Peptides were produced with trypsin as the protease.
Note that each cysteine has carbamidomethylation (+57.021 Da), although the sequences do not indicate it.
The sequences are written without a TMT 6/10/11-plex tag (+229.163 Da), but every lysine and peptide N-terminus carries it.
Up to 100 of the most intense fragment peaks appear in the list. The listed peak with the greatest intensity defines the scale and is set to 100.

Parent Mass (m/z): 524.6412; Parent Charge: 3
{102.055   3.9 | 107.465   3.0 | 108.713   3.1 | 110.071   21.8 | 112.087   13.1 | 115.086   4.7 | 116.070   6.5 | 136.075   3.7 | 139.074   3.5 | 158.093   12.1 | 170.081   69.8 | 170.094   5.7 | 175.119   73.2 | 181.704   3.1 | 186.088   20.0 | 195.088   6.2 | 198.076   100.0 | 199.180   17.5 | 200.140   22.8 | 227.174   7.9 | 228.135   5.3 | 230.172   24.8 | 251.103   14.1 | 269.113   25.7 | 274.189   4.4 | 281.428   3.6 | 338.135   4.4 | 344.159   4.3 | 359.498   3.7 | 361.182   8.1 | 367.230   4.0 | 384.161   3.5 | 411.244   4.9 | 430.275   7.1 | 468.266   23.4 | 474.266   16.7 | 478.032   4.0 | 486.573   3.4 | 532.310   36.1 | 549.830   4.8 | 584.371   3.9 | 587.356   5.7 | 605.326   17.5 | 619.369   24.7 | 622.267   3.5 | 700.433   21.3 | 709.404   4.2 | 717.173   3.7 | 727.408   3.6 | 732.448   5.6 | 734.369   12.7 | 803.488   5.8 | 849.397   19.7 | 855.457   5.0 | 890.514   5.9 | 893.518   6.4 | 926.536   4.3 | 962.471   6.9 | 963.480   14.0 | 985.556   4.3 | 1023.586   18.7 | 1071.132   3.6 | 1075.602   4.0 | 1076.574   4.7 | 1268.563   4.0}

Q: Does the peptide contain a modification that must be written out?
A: Negative.

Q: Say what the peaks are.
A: 102.06: immonium E, 112.09: immonium R-17, 136.08: immonium Y, 158.09: y1-17, 175.12: y1, 230.17: tag ion, 344.16: y3-17, 361.18: y3, 474.27: y4, 532.31: b2-17, 549.83: b7^2, 587.36: y5, 700.43: y6, 855.46: b5-17, 926.54: y8, 985.56: b6, 1023.59: y9

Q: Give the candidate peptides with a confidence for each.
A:
1. YRPPELLLGER - 0.99